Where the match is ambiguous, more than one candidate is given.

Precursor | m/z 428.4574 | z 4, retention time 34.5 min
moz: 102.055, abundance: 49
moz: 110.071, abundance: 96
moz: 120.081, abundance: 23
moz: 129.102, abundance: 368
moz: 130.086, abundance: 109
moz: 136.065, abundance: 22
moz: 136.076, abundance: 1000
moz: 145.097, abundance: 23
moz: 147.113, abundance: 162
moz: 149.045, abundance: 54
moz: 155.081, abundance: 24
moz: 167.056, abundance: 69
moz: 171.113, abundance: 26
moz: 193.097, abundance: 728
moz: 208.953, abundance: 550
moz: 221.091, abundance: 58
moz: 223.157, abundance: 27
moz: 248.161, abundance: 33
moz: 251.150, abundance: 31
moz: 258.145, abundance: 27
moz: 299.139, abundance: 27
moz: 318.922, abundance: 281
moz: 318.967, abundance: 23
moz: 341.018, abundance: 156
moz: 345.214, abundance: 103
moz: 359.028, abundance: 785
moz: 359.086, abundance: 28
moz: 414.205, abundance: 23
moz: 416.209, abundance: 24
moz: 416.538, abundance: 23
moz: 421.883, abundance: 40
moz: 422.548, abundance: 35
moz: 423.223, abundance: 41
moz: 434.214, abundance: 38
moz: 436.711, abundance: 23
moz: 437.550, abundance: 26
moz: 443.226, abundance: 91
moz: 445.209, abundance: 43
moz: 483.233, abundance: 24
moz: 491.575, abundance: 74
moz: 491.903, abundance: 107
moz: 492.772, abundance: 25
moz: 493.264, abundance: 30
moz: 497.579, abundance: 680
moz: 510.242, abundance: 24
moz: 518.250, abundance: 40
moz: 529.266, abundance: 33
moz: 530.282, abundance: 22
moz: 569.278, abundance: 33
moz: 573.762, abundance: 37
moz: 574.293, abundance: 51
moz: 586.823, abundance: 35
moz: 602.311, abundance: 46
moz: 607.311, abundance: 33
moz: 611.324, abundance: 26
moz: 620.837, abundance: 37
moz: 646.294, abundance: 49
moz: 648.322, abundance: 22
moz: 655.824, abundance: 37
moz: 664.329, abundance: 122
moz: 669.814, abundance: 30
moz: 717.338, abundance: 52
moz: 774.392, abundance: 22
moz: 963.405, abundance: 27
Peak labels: y1+ (147.113) | y2+ (248.161) | y3+ (345.214) | y5+ (602.311) | y6+ (717.338) | y7++ (423.223) | y9++ (529.266) | y10++ (607.311) | y11++ (664.329) | y11+++ (443.226) | y12+++ (497.579) | y13++++ (414.205) | b2+ (221.091) | y1-H2O+ (129.102) | y1-NH3+ (130.086) | y11-NH3++ (655.824) | a2+ (193.097) | internal-YNR (434.214) | internal-NRPD (483.233) | imm. E (102.055) | imm. Y (136.076)
Assignment: GYYNRPDKDEQPTK [high]
Chemical formula: C74H111N21O26
Error: -0.2 ppm
Intensity explained: 55%
Order taken from the database: P6-D7, E10-Q11

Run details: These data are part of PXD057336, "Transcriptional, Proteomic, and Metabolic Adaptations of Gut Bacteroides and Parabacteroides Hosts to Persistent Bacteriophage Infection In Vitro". Protein digestion was performed with trypsin. Which instrument and fragmentation? Orbitrap Exploris 480 and HCD.